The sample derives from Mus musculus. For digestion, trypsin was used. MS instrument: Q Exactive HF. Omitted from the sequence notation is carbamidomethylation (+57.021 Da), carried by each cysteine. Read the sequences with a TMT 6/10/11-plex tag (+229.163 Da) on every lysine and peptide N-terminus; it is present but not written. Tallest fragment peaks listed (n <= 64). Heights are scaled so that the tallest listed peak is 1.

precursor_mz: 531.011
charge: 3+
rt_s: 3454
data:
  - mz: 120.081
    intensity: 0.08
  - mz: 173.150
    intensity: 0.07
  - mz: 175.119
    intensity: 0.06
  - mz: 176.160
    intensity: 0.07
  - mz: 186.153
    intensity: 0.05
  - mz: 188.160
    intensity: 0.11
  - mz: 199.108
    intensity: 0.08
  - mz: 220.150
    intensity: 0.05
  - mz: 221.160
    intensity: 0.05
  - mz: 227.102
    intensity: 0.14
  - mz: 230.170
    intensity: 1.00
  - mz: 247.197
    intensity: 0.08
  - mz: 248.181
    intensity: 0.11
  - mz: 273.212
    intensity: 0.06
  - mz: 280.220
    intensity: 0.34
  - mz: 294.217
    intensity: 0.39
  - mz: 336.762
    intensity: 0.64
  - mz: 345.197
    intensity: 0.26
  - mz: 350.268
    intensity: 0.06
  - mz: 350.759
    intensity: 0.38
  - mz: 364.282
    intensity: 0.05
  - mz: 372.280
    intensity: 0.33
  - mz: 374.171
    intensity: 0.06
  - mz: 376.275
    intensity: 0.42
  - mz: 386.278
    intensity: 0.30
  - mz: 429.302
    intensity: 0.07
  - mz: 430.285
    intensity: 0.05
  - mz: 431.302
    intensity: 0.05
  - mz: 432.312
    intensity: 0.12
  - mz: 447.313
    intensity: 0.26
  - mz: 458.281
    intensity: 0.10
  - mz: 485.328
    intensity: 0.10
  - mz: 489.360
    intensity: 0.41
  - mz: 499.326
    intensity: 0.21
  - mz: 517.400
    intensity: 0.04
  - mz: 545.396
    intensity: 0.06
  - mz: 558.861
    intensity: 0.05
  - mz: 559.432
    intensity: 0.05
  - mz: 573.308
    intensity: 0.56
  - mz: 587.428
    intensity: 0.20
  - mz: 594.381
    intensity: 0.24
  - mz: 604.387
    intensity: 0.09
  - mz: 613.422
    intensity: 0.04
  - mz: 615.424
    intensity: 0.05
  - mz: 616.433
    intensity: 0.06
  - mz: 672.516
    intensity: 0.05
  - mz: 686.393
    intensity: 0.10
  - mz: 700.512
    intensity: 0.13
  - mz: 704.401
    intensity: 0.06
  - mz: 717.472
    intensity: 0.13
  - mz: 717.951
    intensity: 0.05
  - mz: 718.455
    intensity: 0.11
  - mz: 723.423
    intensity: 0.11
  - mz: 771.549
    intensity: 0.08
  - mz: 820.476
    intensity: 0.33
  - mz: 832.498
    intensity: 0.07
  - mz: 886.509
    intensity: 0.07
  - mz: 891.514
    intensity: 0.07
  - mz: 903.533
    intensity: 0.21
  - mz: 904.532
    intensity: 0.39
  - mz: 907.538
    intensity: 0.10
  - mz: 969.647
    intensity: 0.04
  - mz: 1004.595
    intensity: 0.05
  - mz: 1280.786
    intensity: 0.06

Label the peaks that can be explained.
120.081: imm F
230.170: intact tag
294.217: b1^2+
350.759: b2^2+
374.171: int PEF
376.275: y1
386.278: b3^2+
429.302: y2-18
430.285: y2-17
447.313: y2
499.326: b5^2+
559.432: a1
587.428: b1
594.381: y3
672.516: a2
700.512: b2
723.423: y4
771.549: b3
820.476: y5
891.514: y6
1004.595: y7

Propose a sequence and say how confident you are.
KLAPEFAK
P(correct): 0.99

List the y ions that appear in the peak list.
y1, y2, y3, y4, y5, y6 and y7.

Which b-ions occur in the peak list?
b1, b2, b3 and b5.